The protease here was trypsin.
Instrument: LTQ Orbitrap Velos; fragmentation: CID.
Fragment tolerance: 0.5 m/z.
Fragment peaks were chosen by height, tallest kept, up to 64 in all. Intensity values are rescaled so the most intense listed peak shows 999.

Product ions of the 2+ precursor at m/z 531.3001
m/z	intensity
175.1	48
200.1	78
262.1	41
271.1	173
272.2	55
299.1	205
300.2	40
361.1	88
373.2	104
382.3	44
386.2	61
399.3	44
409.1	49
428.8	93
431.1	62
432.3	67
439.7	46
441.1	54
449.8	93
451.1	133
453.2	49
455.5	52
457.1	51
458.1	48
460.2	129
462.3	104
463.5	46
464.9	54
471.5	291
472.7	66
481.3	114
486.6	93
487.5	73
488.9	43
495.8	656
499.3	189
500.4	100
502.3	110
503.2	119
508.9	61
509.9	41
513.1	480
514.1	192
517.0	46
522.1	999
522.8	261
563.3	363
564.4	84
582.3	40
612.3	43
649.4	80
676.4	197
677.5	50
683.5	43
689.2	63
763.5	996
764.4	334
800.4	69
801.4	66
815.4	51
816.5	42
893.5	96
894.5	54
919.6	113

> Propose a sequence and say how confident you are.
#1 AAGVSITTVSR	99%

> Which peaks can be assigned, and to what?
y1: 175.1
y2: 262.1
y3: 361.1
y4: 462.3
y5: 563.3
y6: 676.4
y7: 763.5
y7^2+: 382.3
y9: 919.6
y9^2+: 460.2
y10^2+: 495.8
b3: 200.1
b4: 299.1
b5: 386.2
b6: 499.3
b9: 800.4
y7-18^2+: 373.2
b6-18: 481.3
b7-18: 582.3
a4: 271.1
precursor-18^2+: 522.1
y5 13C: 564.4
y6 13C: 677.5
y7 13C: 764.4

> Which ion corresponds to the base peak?
m/z 522.1 is assigned as precursor-18^2+, that is, the whole peptide after loss of water.

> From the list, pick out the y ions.
y1, y2, y3, y4, y5, y6, y7, y9 and y10.

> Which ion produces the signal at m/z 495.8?
That peak, m/z 495.8, is y10^2+: the last 10 residues (AGVSITTVSR), charge 2+.

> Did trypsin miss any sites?
None.